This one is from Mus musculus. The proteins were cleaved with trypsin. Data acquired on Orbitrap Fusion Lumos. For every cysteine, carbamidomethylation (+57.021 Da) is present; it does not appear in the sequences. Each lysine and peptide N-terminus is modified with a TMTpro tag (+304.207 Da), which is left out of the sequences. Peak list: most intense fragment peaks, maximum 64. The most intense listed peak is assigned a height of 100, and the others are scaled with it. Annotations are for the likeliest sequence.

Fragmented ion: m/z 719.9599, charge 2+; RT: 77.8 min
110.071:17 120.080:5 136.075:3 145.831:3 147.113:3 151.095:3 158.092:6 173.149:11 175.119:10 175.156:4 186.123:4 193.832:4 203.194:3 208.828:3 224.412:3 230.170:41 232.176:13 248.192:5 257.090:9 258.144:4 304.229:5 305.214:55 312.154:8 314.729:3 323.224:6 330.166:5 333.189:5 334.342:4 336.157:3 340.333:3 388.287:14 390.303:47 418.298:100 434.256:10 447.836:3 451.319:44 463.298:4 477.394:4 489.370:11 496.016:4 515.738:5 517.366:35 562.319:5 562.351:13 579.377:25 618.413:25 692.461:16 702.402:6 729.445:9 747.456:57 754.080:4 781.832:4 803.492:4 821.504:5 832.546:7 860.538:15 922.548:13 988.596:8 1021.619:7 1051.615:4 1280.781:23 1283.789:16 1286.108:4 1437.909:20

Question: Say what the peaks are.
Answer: 451.319 y1; 579.377 y2; 692.461 y3; 821.504 y4; 922.548 y5; 1021.619 y6; 418.298 b1; 517.366 b2; 618.413 b3; 747.456 b4; 860.538 b5; 988.596 b6; 562.351 y2-NH3; 803.492 y4-H2O; 729.445 b4-H2O; 390.303 a1; 489.370 a2; 832.546 a5; 312.154 int. VTE-H2O; 330.166 int. VTE; 305.214 whole tag

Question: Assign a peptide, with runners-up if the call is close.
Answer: LVTEIQK
Estimated confidence: 0.99
Other possibilities: none

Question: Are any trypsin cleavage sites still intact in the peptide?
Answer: No, none.